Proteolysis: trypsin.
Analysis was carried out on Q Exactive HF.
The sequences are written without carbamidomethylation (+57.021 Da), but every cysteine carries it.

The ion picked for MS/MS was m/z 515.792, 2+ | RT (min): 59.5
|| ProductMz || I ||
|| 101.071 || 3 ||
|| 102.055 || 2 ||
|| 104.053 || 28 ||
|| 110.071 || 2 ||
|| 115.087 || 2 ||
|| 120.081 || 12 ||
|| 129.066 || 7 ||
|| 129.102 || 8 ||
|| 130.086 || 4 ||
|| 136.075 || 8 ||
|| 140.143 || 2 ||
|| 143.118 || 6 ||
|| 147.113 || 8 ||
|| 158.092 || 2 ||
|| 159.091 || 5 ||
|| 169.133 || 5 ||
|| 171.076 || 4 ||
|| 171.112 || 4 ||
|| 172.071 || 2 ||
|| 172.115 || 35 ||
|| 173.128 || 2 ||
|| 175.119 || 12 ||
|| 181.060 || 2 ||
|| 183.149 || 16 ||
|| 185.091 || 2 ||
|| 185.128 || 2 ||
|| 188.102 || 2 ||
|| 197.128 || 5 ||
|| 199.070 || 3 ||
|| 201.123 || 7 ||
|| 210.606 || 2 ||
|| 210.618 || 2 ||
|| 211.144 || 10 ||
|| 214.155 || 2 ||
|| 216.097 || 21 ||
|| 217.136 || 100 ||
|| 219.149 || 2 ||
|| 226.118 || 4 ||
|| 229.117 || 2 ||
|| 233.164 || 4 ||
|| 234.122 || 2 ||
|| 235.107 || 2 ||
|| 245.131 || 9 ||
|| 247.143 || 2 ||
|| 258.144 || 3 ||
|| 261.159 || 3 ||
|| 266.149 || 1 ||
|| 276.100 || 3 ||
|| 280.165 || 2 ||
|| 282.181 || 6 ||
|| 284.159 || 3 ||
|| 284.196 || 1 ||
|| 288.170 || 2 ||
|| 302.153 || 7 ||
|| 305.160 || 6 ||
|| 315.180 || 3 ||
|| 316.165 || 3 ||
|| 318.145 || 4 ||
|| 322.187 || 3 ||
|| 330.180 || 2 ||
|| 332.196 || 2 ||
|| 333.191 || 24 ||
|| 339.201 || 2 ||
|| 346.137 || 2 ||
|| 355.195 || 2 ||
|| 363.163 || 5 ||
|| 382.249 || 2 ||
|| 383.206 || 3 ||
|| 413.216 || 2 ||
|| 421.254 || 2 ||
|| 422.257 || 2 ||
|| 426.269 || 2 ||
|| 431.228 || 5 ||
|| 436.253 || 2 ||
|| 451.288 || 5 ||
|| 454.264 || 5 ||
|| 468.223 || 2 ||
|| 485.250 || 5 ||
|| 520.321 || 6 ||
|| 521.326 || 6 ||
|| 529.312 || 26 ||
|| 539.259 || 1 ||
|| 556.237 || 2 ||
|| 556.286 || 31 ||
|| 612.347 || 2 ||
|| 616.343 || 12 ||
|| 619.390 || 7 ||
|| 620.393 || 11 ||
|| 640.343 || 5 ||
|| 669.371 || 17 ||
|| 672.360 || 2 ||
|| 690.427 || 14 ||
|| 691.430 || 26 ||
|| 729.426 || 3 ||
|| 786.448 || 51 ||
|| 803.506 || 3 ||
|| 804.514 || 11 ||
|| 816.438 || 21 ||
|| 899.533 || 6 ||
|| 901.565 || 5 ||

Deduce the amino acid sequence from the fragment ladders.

Charge 2+ and m/z 515.792 put the neutral mass of the precursor at 1029.569 Da.

y series | from C-terminus | start H2O + H+ (19.018):
y1 147.113: +128.095 = K
y2 333.191: +186.078 = W
y4 529.312: +196.121 = perhaps P + V (order unknown)
y5 616.343: +87.031 = S
y6 729.426: +113.083 = L/I
y7 786.448: +57.022 = G
y8 899.533: +113.085 = L/I
From the last y ion to the intact peptide (MH+): 131.04 = M

We read the b series from the N-terminus, starting from a proton (1.007):
b2 245.131: +244.124 = perhaps F + P, or L/I + M (order unknown)
b3 302.153: +57.022 = G

So far the sequence reads MLGLS<196.121>WK, with masses in place of the unread parts. L is written for L/I.

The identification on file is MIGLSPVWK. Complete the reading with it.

196.121 Da is PV, whose residues add up to 196.121.
Its calculated mass is 1029.568 Da, and the precursor gives 1029.569.

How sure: near certain
Fragment matches: {"imm M": 104.05, "y1-H2O": 129.10, "y1-NH3": 130.09, "y1": 147.11, "imm W": 159.09, "a2": 217.14, "b2": 245.13, "int. GLS": 258.14, "int. SPV-H2O": 266.15, "int. SPV": 284.16, "int. IGL": 284.20, "b3": 302.15, "y2-H2O": 315.18, "y2-NH3": 316.17, "y2": 333.19, "int. GLSP": 355.20, "int. PVW": 383.21, "y4": 529.31, "y5": 616.34, "y6": 729.43, "y7": 786.45, "y8": 899.53}
Probably co-isolated: GAPLAVVVFR (2+, m/z 514.82): b2 129.07, y1 175.12, b3 226.12, y2 322.19, b4 339.20, y3 421.25, y4 520.32, y5 619.39, y6 690.43, y7 803.51